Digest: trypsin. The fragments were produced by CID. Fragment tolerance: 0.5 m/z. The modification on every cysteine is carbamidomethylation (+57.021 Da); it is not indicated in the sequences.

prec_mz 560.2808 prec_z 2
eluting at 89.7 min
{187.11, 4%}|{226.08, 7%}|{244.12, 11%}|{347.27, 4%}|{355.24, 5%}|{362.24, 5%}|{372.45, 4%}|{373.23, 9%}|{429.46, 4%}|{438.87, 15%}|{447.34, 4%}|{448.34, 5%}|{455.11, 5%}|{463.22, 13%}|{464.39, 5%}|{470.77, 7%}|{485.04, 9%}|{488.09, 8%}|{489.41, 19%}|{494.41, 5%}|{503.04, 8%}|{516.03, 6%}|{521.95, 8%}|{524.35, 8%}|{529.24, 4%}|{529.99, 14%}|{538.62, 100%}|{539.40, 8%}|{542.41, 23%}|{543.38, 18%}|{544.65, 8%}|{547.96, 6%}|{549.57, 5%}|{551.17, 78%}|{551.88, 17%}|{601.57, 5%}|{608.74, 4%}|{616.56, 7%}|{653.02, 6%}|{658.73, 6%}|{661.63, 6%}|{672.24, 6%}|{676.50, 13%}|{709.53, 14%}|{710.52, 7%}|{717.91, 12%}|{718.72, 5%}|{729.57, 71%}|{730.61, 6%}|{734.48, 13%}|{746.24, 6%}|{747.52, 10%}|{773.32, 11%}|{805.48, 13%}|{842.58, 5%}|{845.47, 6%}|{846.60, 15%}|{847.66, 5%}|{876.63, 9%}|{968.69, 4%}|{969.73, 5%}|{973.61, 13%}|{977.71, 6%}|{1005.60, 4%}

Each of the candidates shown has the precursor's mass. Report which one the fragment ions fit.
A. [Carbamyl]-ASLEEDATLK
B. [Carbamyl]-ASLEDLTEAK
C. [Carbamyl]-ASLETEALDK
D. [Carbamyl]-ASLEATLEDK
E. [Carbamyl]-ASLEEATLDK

[Carbamyl]-ASLEDLTEAK (B).

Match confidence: highly likely
Annotated peaks: y3 = 347.27, y4 = 448.34, prec-H2O(2+) = 551.17, y6 = 676.50, b7 = 773.32, y7 = 805.48, b9 = 973.61, y9 = 1005.60